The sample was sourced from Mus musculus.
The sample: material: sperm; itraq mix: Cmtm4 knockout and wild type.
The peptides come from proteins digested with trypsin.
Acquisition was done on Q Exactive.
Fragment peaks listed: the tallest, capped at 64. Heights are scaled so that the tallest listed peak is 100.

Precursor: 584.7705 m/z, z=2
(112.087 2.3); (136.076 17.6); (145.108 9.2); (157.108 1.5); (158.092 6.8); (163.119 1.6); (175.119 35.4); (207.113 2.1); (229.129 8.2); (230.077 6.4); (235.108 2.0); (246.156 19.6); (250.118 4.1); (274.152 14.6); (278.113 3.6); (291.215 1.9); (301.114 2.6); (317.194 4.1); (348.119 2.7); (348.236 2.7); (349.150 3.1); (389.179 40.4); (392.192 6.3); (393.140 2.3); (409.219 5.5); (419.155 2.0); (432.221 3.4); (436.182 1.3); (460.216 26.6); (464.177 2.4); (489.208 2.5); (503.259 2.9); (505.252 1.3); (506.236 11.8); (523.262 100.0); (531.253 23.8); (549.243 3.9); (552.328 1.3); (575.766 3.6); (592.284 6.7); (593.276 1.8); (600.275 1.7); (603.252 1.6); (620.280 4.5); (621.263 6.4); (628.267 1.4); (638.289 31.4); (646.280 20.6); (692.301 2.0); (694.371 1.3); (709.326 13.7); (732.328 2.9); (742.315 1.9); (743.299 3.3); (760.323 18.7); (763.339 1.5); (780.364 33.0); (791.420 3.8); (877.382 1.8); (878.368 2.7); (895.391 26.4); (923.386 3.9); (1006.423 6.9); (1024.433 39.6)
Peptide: (itraq4)-EDAAN(deam)NYAR
Estimated probability: 99%
Calculated mass: 1167.5278 Da | Measured neutral mass: 1167.526 Da | Residues the ladder does not order: none
Fragment ions:
112.087	imm(R-17)
136.076	imm(Y)
145.108	whole tag
157.108	y1-18
158.092	y1-17
175.119	y1
207.113	YA-28 internal
229.129	y2-17
230.077	N(deam)N internal
235.108	YA internal
246.156	y2
250.118	NY-28 internal
274.152	b1
278.113	NY internal
301.114	AN(deam)N internal
349.150	NYA internal
389.179	b2
392.192	y3-17
393.140	N(deam)NY internal
409.219	y3
432.221	a3
460.216	b3
464.177	AN(deam)NY internal
503.259	a4
505.252	y4-18
506.236	y4-17
523.262	y4
531.253	b4
575.766	precursor-18(2+)
621.263	y5-17
628.267	b5-18
638.289	y5
646.280	b5
692.301	y6-17
709.326	y6
732.328	a6
742.315	b6-18
743.299	b6-17
760.323	b6
763.339	y7-17
780.364	y7
877.382	y8-18
878.368	y8-17
895.391	y8
923.386	b7